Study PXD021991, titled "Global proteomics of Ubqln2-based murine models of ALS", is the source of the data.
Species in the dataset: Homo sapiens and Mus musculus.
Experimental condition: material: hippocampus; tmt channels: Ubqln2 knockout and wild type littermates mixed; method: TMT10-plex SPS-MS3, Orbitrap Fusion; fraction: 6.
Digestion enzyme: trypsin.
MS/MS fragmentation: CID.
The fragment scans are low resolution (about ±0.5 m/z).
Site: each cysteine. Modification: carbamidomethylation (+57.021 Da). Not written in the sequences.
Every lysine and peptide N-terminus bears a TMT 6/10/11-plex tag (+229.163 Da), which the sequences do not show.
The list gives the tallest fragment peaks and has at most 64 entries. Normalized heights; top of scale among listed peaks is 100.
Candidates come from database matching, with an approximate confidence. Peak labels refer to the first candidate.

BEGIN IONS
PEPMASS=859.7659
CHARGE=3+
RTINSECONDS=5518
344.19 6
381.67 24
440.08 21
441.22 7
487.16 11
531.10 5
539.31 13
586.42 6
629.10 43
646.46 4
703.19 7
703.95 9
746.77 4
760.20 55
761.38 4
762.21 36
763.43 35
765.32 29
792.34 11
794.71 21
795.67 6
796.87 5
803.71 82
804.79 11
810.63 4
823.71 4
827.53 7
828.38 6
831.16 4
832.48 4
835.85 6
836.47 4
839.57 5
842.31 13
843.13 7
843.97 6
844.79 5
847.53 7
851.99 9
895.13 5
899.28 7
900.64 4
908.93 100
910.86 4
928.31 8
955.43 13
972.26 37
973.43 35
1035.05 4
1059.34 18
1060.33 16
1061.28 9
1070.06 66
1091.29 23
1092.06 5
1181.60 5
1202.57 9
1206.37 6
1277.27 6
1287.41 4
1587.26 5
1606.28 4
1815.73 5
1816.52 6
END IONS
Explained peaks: 440.08: y4 | 762.21: y7 +PPQ | 381.67: y7^2 | 972.26: y9 +PL | 487.16: y9^2 | 1059.34: y10 +S | 703.19: b11^2 | 760.20: b12^2 +L | 803.71: b13^2 +S | 851.99: b14^2 +P | 1202.57: b21^2 | 955.43: y9-NH3 | 899.28: b15-H2O^2 | 441.22: y4 M+1
Likeliest peptide: HDYVEDSSEGGLSPLPPQPPAR (prob. 90%)
Precursor mass error: +1.9 ppm | Bond coverage: 7 of 21 | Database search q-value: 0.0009 | Precursor neutral mass: 2576.276 Da | Residues whose order the peaks leave open: H1-G11, P16-Q18, P19-A21